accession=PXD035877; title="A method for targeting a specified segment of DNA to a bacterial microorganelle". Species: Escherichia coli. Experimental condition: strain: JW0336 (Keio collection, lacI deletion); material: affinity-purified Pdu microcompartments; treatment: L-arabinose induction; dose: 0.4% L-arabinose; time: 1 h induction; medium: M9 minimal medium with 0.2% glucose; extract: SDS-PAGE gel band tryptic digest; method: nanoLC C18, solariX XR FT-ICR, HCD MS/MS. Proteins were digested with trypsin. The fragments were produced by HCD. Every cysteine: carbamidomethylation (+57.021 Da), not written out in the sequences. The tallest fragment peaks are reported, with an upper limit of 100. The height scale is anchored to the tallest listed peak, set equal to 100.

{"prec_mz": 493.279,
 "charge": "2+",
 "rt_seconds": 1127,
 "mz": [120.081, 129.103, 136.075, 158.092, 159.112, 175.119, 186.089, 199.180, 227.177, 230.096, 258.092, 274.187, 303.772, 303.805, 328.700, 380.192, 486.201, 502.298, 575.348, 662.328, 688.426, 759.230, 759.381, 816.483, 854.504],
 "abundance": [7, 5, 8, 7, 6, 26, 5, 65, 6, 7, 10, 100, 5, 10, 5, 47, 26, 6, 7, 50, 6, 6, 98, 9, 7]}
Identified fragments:
158.09	y(1)-NH3
175.12	y(1)
199.18	a(2)
227.18	b(2)
230.10	internal PC-CO
258.09	internal PC
274.19	y(2)
380.19	y(6)^2+
486.20	internal PCLD
502.30	y(4)
662.33	y(5)
759.38	y(6)
Putative peptide: IIPCLDVR
Match confidence: 99%
Chemical formula: C43H76N12O12S | Matched intensity: 84% | Bond coverage: 5 of 7 | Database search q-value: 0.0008 | From protein: Imidazole glycerol phosphate synthase subunit HisF (hisF, P60665) | Taxon: Escherichia coli | Measured neutral mass: 984.543 Da | Residues the ladder does not order: L5-D6